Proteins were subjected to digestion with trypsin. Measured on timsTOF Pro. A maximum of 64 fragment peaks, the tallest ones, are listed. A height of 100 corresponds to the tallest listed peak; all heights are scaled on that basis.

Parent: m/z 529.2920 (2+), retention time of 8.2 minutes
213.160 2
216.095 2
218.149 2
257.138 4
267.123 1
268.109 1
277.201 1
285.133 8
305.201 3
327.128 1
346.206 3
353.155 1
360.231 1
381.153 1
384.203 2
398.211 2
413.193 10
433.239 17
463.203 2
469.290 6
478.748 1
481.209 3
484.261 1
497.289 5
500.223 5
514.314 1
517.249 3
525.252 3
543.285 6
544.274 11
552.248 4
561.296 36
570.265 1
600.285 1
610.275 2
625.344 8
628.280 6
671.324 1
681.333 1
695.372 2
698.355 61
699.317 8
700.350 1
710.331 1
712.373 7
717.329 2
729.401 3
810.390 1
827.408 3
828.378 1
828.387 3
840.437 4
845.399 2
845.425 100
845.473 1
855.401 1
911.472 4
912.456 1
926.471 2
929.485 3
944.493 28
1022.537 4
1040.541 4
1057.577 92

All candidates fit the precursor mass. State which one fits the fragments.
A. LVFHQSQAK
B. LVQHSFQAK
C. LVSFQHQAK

Answer: A

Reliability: very high
Fragment matches:
mz,ion
218.149,y2
346.206,y3
433.239,y4
561.296,y5
698.355,y6
845.425,y7
944.493,y8
213.160,b2
360.231,b3
497.289,b4
625.344,b5
712.373,b6
840.437,b7
911.472,b8
543.285,y5-H2O
544.274,y5-NH3
681.333,y6-NH3
827.408,y7-H2O
828.387,y7-NH3
926.471,y8-H2O
469.290,a4
1057.577,prec
257.138,int FH-CO
285.133,int FH
353.155,int HQS
384.203,int VFH
413.193,int FHQ
500.223,int FHQS